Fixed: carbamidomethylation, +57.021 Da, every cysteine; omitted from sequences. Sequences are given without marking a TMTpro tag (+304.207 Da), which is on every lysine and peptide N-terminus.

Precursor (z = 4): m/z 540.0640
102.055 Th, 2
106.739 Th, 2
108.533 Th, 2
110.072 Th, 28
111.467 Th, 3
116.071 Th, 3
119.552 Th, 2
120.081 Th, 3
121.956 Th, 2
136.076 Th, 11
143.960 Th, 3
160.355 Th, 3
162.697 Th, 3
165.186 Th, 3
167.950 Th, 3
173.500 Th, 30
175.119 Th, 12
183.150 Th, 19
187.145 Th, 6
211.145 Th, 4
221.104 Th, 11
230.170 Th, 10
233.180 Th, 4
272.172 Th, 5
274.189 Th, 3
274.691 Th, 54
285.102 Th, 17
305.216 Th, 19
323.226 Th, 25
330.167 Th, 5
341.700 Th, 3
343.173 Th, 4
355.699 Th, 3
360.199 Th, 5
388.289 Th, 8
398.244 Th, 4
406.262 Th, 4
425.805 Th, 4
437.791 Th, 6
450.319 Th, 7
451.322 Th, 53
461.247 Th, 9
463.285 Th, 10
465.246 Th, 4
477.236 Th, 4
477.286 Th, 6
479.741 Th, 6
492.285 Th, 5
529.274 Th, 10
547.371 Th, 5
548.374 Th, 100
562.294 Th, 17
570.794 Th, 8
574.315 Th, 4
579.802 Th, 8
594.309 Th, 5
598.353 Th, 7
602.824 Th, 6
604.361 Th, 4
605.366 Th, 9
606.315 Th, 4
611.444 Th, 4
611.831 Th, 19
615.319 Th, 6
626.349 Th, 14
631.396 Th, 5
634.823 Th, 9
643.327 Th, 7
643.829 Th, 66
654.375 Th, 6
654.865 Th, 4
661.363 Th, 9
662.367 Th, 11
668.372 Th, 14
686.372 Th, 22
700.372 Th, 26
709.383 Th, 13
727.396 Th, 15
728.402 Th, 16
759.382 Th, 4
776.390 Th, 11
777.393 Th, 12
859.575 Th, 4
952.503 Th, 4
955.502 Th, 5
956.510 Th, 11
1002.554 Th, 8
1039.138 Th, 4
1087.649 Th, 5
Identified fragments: 451.322 [y1], 548.374 [y2], 274.691 [y2^2], 479.741 [b7^2], 529.274 [b8^2], 579.802 [b9^2], 615.319 [b10^2], 643.829 [b11^2], 700.372 [b12^2], 343.173 [b4-18^2], 570.794 [b9-18^2], 606.315 [b10-18^2], 634.823 [b11-18^2], 110.072 [immonium H], 305.216 [cleaved tag]
Ranked matches:
1) M(ox)HGGGPTVTAGLPLPK (near certain, 99%)
Elemental formula: C84[13C]14H163N21[15N]4O26S | Calculated mass: 2156.2273 Da | Precursor mass error: -0.2 ppm | Bond coverage: 8 of 15 | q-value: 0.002 | Species: Mus musculus | Neutral mass: 2156.227 Da | Order not fixed by the main ion series: M1-T7, P13-L14

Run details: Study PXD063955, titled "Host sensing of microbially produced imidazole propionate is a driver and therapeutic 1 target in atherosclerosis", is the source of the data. The sample originates from Mus musculus. Peptides were generated by digestion with trypsin. The spectra come from Orbitrap Fusion, and fragmentation was by HCD.